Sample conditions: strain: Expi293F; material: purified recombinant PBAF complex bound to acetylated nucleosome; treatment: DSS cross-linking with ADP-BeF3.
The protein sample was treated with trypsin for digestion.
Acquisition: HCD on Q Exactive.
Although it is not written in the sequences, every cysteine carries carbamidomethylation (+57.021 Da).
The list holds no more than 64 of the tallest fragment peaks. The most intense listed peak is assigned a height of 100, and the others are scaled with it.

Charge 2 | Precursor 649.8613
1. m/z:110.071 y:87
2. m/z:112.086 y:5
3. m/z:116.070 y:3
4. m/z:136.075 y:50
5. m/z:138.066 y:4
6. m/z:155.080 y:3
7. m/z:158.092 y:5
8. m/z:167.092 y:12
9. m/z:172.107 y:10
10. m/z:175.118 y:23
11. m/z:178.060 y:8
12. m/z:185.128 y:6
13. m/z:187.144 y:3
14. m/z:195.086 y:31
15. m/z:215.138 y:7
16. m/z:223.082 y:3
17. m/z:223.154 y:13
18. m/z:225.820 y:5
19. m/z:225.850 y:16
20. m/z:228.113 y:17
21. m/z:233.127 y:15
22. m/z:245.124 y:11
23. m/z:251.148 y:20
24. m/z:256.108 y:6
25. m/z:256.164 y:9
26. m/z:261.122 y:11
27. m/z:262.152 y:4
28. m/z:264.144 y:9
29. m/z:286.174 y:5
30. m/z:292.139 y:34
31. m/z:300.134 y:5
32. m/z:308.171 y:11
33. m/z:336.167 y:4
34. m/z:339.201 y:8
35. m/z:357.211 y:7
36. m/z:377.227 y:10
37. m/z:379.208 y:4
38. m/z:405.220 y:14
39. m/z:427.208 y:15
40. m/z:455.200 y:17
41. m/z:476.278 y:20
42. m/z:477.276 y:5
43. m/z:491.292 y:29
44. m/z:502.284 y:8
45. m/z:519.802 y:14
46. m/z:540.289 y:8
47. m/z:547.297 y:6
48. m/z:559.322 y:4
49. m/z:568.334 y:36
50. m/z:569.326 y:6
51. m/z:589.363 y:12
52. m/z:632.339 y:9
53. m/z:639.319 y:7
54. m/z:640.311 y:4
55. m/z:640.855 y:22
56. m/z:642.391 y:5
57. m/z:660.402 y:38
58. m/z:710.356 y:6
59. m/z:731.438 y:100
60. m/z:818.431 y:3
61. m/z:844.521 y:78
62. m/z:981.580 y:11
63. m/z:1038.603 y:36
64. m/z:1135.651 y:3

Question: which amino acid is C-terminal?
Arginine (R).

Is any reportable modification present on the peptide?
Modifications to report: none.

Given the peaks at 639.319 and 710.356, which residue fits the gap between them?
Delta = 71.037; match: alanine (A) (residue mass 71.037).

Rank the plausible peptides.
1. YPGHLAAITLSR (confidence 0.99)

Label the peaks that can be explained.
y7 = 731.438, Imm-H = 110.071, y8 = 844.521, Imm-Y = 136.075, y6 = 660.402, y11²⁺ = 568.334, y10 = 1038.603, int. PGH = 292.139, int. GH = 195.086, y9²⁺ = 491.292, y1 = 175.118, p-H2O²⁺ = 640.855, y4 = 476.278, int. HL = 251.148, b4 = 455.200, a2 = 233.127, a4 = 427.208, int. PGHL = 405.220, y10²⁺ = 519.802, int. HL-CO = 223.154, y5 = 589.363, int. GH-CO = 167.092, b2 = 261.122, y9 = 981.580, int. GHL = 308.171, y2-NH3 = 245.124, int. LAA = 256.164, int. IT = 215.138, y7-H2O²⁺ = 357.211, b6 = 639.319, int. LA = 185.128, b7 = 710.356, int. PGHLAA = 547.297, y1-NH3 = 158.092, y6-H2O = 642.391, Imm-R-NH3 = 112.086, b3-H2O = 300.134, int. AIT = 286.174, y11-H2O²⁺ = 559.322, y2 = 262.152, int. GHLA = 379.208, y11 = 1135.651, int. PG = 155.080, int. IT-CO = 187.144

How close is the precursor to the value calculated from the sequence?
We calculate m/z 649.8644, so the error is -4.8 ppm.

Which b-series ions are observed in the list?
b2, b4, b6 and b7.

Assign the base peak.
Ion: y7. m/z: 731.438. Corresponds to the last 7 residues (AAITLSR), charge 1+.

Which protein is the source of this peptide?
Actin-related protein 5 (ACTR5, Q9H9F9), residues 230 to 241.